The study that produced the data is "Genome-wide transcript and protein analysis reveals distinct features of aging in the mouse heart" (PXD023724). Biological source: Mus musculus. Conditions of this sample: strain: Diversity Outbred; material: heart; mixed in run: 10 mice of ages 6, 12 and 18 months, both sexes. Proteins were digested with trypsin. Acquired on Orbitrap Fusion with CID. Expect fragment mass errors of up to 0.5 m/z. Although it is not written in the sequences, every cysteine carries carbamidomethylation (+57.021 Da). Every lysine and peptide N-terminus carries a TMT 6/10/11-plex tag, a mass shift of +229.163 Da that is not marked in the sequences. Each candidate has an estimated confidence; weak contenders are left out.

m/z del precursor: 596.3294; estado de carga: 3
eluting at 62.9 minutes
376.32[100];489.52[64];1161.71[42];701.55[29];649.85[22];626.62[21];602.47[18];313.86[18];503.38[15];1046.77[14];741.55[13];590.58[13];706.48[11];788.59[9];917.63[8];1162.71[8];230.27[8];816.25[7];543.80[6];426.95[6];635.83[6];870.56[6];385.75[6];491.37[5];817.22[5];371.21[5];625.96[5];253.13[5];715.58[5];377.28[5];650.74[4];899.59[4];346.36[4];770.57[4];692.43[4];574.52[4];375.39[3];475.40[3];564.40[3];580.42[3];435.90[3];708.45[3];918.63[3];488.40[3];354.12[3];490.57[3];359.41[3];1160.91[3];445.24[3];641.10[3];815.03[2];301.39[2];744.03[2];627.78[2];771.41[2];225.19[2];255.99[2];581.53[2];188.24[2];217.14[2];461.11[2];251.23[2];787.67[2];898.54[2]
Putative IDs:
1. AAMVVSEEDHLK, almost certain
Mods: only the fixed ones; Elemental formula: C72[13C]8H133N17[15N]2O24S; Theoretical neutral mass: 1785.9701 Da; Backbone bonds with an ion: 11 of 11; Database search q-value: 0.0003; Protein: Ryanodine receptor 2 (Ryr2, E9Q401); Position in protein: 3329-3340; Neutral mass: 1785.966 Da
Annotation:
* 301.39 = b1
* 313.86 = y3(2+)
* 359.41 = y1-17
* 376.32 = y1
* 377.28 = y1 13C
* 435.90 = y5(2+)
* 475.40 = a3
* 489.52 = y2
* 490.57 = y2 13C
* 503.38 = b3
* 574.52 = a4
* 590.58 = precursor-18(3+)
* 602.47 = b4
* 626.62 = y3
* 627.78 = y3 13C
* 649.85 = b10(2+)
* 701.55 = b5
* 706.48 = b11(2+)
* 708.45 = y10(2+)
* 741.55 = y4
* 744.03 = y11(2+)
* 770.57 = b6-18
* 771.41 = b6-18 13C
* 788.59 = b6
* 870.56 = y5
* 899.59 = b7-18
* 917.63 = b7
* 918.63 = b7 13C
* 1046.77 = b8
* 1161.71 = b9
* 1162.71 = b9 13C